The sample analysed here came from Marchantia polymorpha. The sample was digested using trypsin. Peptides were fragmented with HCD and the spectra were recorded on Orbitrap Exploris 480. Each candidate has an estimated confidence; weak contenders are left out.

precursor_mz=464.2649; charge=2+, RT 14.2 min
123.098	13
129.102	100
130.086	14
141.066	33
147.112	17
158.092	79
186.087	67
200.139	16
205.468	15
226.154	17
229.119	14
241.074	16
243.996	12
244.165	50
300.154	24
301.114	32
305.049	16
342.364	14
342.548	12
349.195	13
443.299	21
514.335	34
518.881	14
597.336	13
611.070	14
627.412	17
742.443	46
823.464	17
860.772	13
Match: NADLAAKPK
Certainty: 0.99
Chemical formula: C40H70N12O13 | Monoisotopic mass: 926.5185 Da | Error: -3.5 ppm | Share of listed intensity explained: 72% | Backbone bonds with an ion: 6 of 8 | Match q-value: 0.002 | Measured neutral mass: 926.515 Da | Stretches of unproven order: N1-A2, A6-K7
Labelled peaks: 147.11 y1, 244.17 y2, 443.30 y4, 514.34 y5, 627.41 y6, 742.44 y7, 186.09 b2, 301.11 b3, 129.10 y1-H2O, 130.09 y1-NH3, 226.15 y2-H2O, 158.09 a2, 200.14 int(AK), 229.12 int(DL), 300.15 int(ADL)